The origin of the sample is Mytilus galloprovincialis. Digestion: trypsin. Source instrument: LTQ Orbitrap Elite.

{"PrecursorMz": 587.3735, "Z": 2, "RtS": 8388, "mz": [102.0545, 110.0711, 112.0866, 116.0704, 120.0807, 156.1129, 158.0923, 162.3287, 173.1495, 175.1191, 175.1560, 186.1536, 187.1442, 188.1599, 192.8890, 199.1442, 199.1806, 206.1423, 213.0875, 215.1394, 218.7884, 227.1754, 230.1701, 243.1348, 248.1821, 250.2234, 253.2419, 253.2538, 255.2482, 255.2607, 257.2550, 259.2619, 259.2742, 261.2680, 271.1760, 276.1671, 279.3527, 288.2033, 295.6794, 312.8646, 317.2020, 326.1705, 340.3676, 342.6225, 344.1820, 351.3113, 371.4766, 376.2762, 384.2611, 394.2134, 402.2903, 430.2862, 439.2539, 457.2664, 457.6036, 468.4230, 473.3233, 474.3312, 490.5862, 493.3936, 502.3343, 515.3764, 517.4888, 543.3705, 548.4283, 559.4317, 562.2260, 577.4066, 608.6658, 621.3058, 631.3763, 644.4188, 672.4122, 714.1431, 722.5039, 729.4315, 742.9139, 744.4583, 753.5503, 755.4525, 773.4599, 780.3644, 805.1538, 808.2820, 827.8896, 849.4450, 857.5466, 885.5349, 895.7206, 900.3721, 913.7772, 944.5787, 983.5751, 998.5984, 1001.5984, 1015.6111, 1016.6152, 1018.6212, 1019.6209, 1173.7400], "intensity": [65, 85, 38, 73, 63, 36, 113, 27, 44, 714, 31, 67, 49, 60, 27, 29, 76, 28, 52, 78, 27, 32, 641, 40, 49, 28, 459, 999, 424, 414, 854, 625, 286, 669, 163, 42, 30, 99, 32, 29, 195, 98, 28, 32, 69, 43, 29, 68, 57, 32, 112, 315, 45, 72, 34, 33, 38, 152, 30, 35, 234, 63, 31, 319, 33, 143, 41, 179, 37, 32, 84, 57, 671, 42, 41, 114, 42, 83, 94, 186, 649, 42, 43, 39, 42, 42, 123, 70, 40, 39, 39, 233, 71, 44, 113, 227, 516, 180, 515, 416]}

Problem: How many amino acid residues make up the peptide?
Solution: It has 8 residues.

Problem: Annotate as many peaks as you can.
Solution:
mz,ion
102.0545,Imm-E
112.0866,Imm-R-NH3
158.0923,y1-NH3
175.1191,y1
230.1701,intact tag
271.1760,y2-NH3
288.2033,y2
317.2020,b1
326.1705,int IET-H2O
344.1820,int IET
384.2611,y3-NH3
402.2903,a2
430.2862,b2
457.2664,int LIET
502.3343,y4
515.3764,a3
543.3705,b3
631.3763,y5
644.4188,a4
672.4122,b4
744.4583,y6
755.4525,b5-H2O
773.4599,b5
857.5466,y7
1173.7400,p

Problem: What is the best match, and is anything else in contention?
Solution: [TMT6plex]-SLIETLIR
Reliability: high, 99%
Competing matches: none in contention